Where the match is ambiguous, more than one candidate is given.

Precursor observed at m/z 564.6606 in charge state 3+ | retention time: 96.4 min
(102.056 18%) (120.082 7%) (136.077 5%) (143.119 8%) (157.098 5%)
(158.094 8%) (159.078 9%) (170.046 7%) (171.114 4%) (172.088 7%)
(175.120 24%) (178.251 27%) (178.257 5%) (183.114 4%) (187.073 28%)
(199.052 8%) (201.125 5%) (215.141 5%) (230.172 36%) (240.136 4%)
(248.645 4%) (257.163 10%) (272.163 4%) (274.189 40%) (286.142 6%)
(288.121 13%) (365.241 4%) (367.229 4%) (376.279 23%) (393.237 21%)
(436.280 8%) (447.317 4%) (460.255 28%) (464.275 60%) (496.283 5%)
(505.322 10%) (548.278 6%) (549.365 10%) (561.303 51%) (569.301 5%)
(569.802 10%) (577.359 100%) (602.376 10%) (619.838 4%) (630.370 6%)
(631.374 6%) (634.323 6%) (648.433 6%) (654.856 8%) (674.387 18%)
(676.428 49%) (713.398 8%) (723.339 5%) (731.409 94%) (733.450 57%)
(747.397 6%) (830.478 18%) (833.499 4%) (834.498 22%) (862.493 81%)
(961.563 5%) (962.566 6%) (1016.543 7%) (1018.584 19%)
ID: [+229.1629]-YALVGEVGLTGEVR (confident, 99%)
Mods: a TMT 6/10/11-plex tag on the N-terminus
Elemental formula: C73[13C]4H127N18[15N]O23
Calculated monoisotopic mass: 1690.9457 Da
Precursor error: +8.4 ppm
Matched intensity: 82%
Backbone bonds with an ion: 12 of 13
Source protein: DNA repair protein RadA (radA, B8G1T4)
Location: 382-395
Taxon: Desulfitobacterium hafniense
Observed mass: 1690.960 Da
Order taken from the database: G11-E12
Labelled peaks: 577.359 = b3, 731.409 = y7, 862.493 = b6, 464.275 = b2, 733.450 = b5, 561.303 = y5, 676.428 = b4, 274.189 = y2, 230.172 = intact tag, 460.255 = y4, 187.073 = int GE, 175.120 = y1, 834.498 = a6, 393.237 = b1, 1018.584 = b8, 674.387 = y6, 830.478 = y8, 102.056 = E immonium, 288.121 = int TGE, 549.365 = a3, 257.163 = y2-NH3, 159.078 = int TG, 436.280 = a2, 158.094 = y1-NH3, 143.119 = int GL-CO, 713.398 = y7-H2O, 1016.543 = y10, 286.142 = int VGE, 962.566 = b7 iso1, 648.433 = a4, 961.563 = b7, 136.077 = Y immonium, 215.141 = int LT, 157.098 = int VG, 171.114 = int GL, 272.163 = int GLT, 365.241 = a1

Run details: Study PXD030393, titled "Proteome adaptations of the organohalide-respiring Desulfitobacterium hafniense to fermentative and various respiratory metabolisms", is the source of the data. Derived from Desulfitobacterium hafniense DCB-2. Sample details: strain: DCB-2; material: cells; extract: OFF-Gel peptide fraction; fraction: 02. For digestion, trypsin was used. Acquired on Orbitrap Fusion Lumos with HCD.